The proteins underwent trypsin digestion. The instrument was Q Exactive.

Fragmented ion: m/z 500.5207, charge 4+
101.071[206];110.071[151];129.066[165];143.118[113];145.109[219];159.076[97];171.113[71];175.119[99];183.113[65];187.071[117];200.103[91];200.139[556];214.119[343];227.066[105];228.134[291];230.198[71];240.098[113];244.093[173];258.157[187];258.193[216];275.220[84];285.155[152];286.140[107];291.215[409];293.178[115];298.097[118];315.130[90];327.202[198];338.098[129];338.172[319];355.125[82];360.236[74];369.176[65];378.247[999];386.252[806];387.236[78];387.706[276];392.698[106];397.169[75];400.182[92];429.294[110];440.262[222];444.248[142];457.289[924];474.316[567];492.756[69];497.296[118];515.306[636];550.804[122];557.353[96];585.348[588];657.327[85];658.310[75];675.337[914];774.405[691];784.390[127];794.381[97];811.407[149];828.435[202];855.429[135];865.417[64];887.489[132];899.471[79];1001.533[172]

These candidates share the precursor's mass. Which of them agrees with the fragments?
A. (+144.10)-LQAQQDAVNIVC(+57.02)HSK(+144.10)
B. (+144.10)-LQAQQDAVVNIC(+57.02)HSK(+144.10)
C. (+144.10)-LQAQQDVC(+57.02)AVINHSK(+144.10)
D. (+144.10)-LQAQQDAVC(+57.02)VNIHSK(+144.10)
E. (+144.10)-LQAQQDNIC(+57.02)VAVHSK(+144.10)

Answer: A, (+144.10)-LQAQQDAVNIVC(+57.02)HSK(+144.10).

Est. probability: 99%
Annotated peaks: 101.071: Q immonium, 110.071: H immonium, 143.118: int. AV-CO, 145.109: intact tag, 159.076: int. DA-CO, 171.113: int. AV, 187.071: int. DA, 200.103: int. QA, 200.139: int. NI-CO, 214.119: int. VN, 228.134: int. NI, 230.198: a1, 244.093: int. QD, 258.157: y3++, 258.193: b1, 285.155: int. AVN, 286.140: int. DAV, 291.215: y1, 298.097: int. C(+57.02)H, 315.130: int. QDA, 327.202: int. VNI, 338.172: y4++, 360.236: y2-H2O, 378.247: y2, 386.252: b2, 387.706: y5++, 400.182: int. DAVN, 429.294: a3, 440.262: b3-NH3, 444.248: y6++, 457.289: b3, 492.756: y7-NH3++, 497.296: y3-H2O, 515.306: y3, 550.804: y8++, 557.353: a4, 585.348: b4, 657.327: y4-H2O, 658.310: y4-NH3, 675.337: y4, 774.405: y5, 828.435: b6, 887.489: y6, 899.471: b7, 1001.533: y7